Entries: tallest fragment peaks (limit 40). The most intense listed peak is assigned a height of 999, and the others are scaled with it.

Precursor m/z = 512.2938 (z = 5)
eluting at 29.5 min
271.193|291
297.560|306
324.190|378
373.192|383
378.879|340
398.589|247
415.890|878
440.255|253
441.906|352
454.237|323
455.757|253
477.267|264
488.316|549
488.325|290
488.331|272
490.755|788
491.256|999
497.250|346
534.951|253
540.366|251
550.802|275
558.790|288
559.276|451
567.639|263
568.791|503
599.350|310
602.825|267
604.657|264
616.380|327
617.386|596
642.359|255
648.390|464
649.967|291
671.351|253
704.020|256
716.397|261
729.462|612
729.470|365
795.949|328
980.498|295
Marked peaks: 488.32 -> y4, 616.38 -> y5 +Q, 729.46 -> y6 +I, 980.50 -> b7, 490.76 -> b7++, 559.28 -> b8++ +H, 373.19 -> b8+++, 415.89 -> b9+++ +K, 567.64 -> b13+++, 599.35 -> y5-NH3, 648.39 -> y11-NH3++, 671.35 -> b10-H2O++
Best candidate: RLRYFEDHKNEIVKIQSLLR
Match probability: 90%
PTMs: none; Formula: C115H189N35O31; Monoisotopic mass: 2556.4289 Da; Error: +1.5 ppm; Bonds covered: 7 of 19; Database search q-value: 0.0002; Observed mass: 2556.433 Da; Order not shown by the fragments: R1-D7, N10-V13, S17-R20

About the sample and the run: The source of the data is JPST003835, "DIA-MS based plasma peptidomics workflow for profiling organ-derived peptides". Biological source: Mus musculus. The study builds a DIA-MS peptidomics workflow for mouse plasma, using organ-derived peptides to make empirical spectral libraries. Peptide extracts from plasma and eleven organs were acquired by DDA and DIA, used to build libraries, and then applied to plasma DIA data. Sample details: material: liver; extract: endogenous peptide extract. The spectra come from peptides that were not subjected to protease digestion. Instrument = timsTOF HT.